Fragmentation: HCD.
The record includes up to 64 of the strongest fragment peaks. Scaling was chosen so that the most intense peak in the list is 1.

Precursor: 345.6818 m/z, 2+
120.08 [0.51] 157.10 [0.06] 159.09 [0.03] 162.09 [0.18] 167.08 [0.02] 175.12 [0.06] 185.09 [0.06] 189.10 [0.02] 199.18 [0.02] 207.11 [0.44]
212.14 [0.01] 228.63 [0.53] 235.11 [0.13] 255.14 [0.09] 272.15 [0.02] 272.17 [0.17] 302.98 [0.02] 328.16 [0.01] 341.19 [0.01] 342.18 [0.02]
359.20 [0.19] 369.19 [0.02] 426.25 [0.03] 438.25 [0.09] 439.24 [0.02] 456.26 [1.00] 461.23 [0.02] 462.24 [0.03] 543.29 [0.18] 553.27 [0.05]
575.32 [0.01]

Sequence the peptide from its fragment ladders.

With a charge of 2+, the precursor at m/z 345.6818 amounts to 689.349 Da as a neutral molecule.

Starting from water plus a proton (19.018), the y series reads from the C-terminus:
y1 175.12: +156.10 = R
y2 272.17: +97.05 = P
y3 359.20: +87.03 = S
y4 456.26: +97.06 = P
y5 543.29: +87.03 = S
Remaining mass between the last y ion and MH+: 147.07 = F

The peptide FSPSPR is the match, with a theoretical mass of 689.350 Da.

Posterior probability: 0.99
Annotated peaks: 120.08 [immonium F], 157.10 [int. SP-CO], 167.08 [int. SP-H2O], 175.12 [y1], 185.09 [int. SP], 207.11 [a2], 228.63 [y4(2+)], 235.11 [b2], 255.14 [y2-NH3], 272.15 [y5(2+)], 272.17 [y2], 341.19 [y3-H2O], 342.18 [y3-NH3], 359.20 [y3], 438.25 [y4-H2O], 456.26 [y4], 543.29 [y5]